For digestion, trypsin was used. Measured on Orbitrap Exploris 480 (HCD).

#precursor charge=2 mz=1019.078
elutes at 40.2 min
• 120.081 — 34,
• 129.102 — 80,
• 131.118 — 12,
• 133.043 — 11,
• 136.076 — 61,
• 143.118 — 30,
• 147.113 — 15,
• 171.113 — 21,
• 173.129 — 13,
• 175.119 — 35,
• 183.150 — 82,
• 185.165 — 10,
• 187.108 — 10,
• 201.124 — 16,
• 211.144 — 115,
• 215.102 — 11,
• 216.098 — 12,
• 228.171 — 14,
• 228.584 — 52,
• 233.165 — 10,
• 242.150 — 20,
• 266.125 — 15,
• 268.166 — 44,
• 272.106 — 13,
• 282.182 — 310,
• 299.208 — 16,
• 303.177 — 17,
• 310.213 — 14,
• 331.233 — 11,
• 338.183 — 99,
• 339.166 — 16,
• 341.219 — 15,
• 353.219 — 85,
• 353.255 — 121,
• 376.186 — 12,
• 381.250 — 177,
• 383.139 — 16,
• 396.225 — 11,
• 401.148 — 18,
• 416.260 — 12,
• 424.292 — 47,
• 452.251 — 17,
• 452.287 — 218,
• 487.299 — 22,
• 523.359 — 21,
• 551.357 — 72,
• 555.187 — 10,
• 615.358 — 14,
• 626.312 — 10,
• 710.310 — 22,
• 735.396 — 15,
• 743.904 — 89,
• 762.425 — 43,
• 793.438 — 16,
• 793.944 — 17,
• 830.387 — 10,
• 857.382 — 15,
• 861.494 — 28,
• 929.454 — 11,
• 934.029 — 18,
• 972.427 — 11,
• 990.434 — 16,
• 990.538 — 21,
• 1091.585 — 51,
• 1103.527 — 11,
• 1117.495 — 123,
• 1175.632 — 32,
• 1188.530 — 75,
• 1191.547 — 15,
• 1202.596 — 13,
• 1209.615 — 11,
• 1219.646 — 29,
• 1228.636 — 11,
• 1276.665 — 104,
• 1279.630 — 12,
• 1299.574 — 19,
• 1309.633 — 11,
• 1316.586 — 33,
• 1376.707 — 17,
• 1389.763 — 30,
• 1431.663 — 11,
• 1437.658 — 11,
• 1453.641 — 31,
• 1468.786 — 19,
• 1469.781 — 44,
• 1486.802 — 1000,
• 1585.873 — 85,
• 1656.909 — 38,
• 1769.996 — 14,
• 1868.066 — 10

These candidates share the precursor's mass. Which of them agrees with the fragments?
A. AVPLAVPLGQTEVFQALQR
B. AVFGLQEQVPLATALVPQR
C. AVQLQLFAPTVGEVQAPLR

Answer A: AVPLAVPLGQTEVFQALQR.

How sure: 0.99
Fragment ions:
y1: 175.119
y2: 303.177
y3: 416.260
y4: 487.299
y5: 615.358
y6: 762.425
y7: 861.494
y8: 990.538
y9: 1091.585
y10: 1219.646
y11: 1276.665
y13: 1486.802
y13 2+: 743.904
y14: 1585.873
y14 2+: 793.438
y15: 1656.909
y16: 1769.996
y17 2+: 934.029
b2: 171.113
b3: 268.166
b4: 381.250
b5: 452.287
b6: 551.357
y13-H2O: 1468.786
y13-NH3: 1469.781
y13-NH3 2+: 735.396
a2: 143.118
a4: 353.255
a5: 424.292
a6: 523.359
int(PL-CO): 183.150
int(PL): 211.144
int(LQ): 242.150
int(PLA): 282.182
int(VPL): 310.213
int(EVF): 376.186
int(PLGQ): 396.225
int(PLGQTE): 626.312
immonium F: 120.081
y14 2+ 13C: 793.944